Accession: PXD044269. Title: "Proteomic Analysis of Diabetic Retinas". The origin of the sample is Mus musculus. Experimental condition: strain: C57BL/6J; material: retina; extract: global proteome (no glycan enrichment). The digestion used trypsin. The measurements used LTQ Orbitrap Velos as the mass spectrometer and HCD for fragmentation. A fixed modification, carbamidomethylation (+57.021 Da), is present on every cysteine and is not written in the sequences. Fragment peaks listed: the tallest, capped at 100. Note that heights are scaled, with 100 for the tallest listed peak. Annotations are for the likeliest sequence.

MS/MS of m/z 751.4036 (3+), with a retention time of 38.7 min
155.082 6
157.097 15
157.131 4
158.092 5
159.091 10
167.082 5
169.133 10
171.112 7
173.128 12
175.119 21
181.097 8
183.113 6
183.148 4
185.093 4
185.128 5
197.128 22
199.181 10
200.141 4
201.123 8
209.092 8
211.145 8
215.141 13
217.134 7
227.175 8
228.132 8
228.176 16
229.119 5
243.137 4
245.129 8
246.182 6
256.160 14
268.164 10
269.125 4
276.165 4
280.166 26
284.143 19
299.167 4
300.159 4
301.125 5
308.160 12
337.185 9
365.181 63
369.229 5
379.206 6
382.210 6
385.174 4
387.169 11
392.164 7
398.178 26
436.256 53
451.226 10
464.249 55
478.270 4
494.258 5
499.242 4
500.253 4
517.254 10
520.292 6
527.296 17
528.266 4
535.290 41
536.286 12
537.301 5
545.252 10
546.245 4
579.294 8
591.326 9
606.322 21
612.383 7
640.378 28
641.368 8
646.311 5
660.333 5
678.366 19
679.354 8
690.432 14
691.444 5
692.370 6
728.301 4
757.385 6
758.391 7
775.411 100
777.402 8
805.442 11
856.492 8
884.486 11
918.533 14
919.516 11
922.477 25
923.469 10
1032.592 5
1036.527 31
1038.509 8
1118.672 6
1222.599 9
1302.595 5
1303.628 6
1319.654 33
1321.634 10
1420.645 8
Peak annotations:
y7 775.411
b4 365.181
b5 464.249
a5 436.256
b6 535.290
y11 1319.654
y9 1036.527
a3 280.166
y8 922.477
internal-PV 197.128
y1 175.119
b7 606.322
y6 678.366
internal-VG 157.097
internal-IT 215.141
b3 308.160
internal-PSAM 387.169
internal-PWNF 545.252
immonium W 159.091
internal-PV-CO 169.133
internal-II-CO 199.181
y10 1222.599
a4 337.185
y5 591.326
internal-II 227.175
internal-GVA 228.132
b2 209.092
a2 181.097
internal-FP 245.129
internal-VA 171.112
internal-FP-CO 217.134
y7-NH3 758.391
y7-H2O(2+) 379.206
y4 520.292
internal-AI 185.128
internal-PS-H2O 167.082
y1-NH3 158.092
y11(2+) 660.333
internal-PSAMI 500.253
internal-PS 185.093
y2 276.165
Suggested sequence: (-17.03)-QPVGVAAIITPWNFPSAMITR
Confidence: very high
Precursor error: +2.9 ppm
Explained intensity: 60%
Backbone bonds with an ion: 16 of 20
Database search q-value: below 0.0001
Order not shown by the fragments: Q1-P2, I8-T10, M18-I19